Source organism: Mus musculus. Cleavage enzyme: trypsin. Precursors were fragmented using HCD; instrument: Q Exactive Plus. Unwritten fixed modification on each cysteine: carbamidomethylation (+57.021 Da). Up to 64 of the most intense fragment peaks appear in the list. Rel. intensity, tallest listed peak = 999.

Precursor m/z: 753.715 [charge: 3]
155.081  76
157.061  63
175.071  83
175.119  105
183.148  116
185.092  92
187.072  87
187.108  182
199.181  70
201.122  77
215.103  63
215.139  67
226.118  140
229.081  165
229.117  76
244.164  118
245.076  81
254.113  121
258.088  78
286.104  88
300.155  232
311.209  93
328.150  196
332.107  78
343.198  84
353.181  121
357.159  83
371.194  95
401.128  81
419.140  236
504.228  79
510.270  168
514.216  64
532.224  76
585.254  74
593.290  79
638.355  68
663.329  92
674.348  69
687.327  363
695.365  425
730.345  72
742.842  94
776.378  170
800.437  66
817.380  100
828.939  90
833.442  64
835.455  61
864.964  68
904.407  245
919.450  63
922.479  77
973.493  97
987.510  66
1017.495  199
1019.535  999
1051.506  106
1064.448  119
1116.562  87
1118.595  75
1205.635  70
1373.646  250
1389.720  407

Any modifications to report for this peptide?
Negative.

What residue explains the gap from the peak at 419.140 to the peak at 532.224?
Difference 113.084, in line with leucine or isoleucine (L/I) (residue mass 113.084).

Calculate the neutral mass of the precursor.
2258.123 Da, from (m/z − 1.00728) × 3.

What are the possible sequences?
- SSEDLAGPLPSSVPSSTTSSKPK (99%)

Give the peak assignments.
157.06 = b2-H2O | 175.07 = b2 | 226.12 = AGP internal | 244.16 = y2 | 286.10 = b3-H2O | 300.16 = DLA internal | 332.11 = SED internal | 371.19 = PSSV internal | 401.13 = b4-H2O | 419.14 = b4 | 504.23 = a5 | 510.27 = y10++ | 514.22 = b5-H2O | 532.22 = b5 | 585.25 = b6-H2O | 695.37 = y14++ | 800.44 = y16++ | 828.94 = y17++ | 835.46 = y8 | 922.48 = y9 | 1019.54 = y10 | 1118.60 = y11 | 1205.64 = y12 | 1389.72 = y14

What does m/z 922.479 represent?
m/z: 922.479 | Ion: y9 | Description: the last 9 residues (SSTTSSKPK), charge 1+

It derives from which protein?
SH2B adapter protein 1 (Sh2b1, Q91ZM2), residues 126 to 148.